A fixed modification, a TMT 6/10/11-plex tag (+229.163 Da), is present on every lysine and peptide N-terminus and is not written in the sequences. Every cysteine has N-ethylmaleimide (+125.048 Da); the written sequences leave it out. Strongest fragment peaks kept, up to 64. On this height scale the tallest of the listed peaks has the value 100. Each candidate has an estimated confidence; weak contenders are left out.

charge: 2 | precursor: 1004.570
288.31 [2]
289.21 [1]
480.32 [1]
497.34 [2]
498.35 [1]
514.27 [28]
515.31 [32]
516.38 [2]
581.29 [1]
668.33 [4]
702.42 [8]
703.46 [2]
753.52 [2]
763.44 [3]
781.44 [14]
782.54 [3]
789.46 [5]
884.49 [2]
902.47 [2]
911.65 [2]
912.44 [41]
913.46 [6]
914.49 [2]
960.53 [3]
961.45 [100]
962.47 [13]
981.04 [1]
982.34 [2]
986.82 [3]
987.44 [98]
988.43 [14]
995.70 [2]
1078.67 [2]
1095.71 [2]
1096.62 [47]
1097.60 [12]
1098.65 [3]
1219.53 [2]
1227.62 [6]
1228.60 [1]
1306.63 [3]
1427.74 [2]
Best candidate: SYTSLMPPLSPQTK (0.99)
Calculated monoisotopic mass: 2007.1116 Da
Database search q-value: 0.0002
Protein's organism: Mus musculus
Measured neutral mass: 2007.125 Da
Explained peaks: b3 (581.29), b4 (668.33), y4 (702.42), y4 iso1 (703.46), b5-H2O (763.44), b5 (781.44), b5 iso1 (782.54), y5 (789.46), y6 (902.47), b6 (912.44), b6 iso1 (913.46), parent-H2O(2+) (995.70), y8-H2O (1078.67), y8 (1096.62), y8 iso1 (1097.60), b9 (1219.53), y9 (1227.62), y9 iso1 (1228.60), b10 (1306.63), y11 (1427.74)

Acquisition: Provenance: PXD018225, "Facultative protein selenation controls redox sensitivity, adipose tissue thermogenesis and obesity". Source species: Mus musculus. Proteins were subjected to digestion with trypsin. Instrument: LTQ Orbitrap Velos, CID. Fragment masses are of low resolution, good to about 0.5 m/z.